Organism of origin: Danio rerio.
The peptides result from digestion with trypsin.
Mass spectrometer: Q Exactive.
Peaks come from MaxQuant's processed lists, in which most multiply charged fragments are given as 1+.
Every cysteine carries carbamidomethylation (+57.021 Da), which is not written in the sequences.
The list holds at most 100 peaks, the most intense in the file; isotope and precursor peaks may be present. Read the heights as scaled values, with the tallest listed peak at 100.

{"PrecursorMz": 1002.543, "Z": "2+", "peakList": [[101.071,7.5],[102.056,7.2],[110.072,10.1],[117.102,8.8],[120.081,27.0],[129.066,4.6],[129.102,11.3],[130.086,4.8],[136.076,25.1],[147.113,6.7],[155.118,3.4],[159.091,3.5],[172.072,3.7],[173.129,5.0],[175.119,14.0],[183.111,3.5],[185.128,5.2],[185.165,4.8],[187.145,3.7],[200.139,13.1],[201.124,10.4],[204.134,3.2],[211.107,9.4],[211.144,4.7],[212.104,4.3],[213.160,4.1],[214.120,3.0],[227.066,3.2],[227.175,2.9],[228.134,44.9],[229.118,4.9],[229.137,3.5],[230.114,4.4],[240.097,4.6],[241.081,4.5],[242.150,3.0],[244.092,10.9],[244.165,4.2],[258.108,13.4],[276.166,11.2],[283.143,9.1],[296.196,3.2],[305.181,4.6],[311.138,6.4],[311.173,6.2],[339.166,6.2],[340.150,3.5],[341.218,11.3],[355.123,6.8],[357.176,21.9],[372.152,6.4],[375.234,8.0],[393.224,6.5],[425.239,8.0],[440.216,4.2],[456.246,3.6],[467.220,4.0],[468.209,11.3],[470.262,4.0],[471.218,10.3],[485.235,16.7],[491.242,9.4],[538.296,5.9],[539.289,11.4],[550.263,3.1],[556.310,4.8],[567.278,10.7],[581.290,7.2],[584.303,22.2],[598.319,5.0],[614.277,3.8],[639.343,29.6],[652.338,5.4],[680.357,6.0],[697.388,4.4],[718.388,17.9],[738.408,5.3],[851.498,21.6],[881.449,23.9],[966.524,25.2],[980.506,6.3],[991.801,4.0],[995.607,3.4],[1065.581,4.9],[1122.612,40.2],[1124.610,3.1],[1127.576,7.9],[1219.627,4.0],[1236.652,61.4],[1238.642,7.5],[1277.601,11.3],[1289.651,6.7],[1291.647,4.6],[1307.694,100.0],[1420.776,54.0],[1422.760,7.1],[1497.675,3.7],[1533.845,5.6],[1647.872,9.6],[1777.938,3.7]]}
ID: VQENLLANGVDLVTYVTR
Probability correct: 99%
Chemical formula: C88H146N24O29 | Calculated monoisotopic mass: 2003.0688 Da | Matched intensity: 66% | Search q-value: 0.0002 | Neutral mass: 2003.071 Da | Residues whose order the peaks leave open: V1-Q2
Matched peaks:
- imm. Q, 101.071
- imm. E, 102.056
- imm. Y, 136.076
- NG internal, 172.072
- VT-CO internal, 173.129
- y1, 175.119
- VT-H2O internal, 183.111
- LA internal, 185.128
- LV-CO internal, 185.165
- a2, 200.139
- VT internal, 201.124
- b2-NH3, 211.107
- LV internal, 213.160
- LL internal, 227.175
- b2, 228.134
- DL internal, 229.118
- b2 13C, 229.137
- QE-CO internal, 230.114
- QE-H2O internal, 240.097
- EN internal, 244.092
- QE internal, 258.108
- y2, 276.166
- b3-H2O, 339.166
- b3-NH3, 340.150
- NLL internal, 341.218
- b3, 357.176
- QEN internal, 372.152
- y3, 375.234
- ENLL internal, 470.262
- b4, 471.218
- QENL internal, 485.235
- y4, 538.296
- a5, 556.310
- b5-NH3, 567.278
- b5, 584.303
- y5, 639.343
- b6-NH3, 680.357
- b6, 697.388
- y6, 738.408
- y7, 851.498
- y8, 966.524
- y9, 1065.581
- y10, 1122.612
- y11-NH3, 1219.627
- y11, 1236.652
- y12, 1307.694
- y13, 1420.776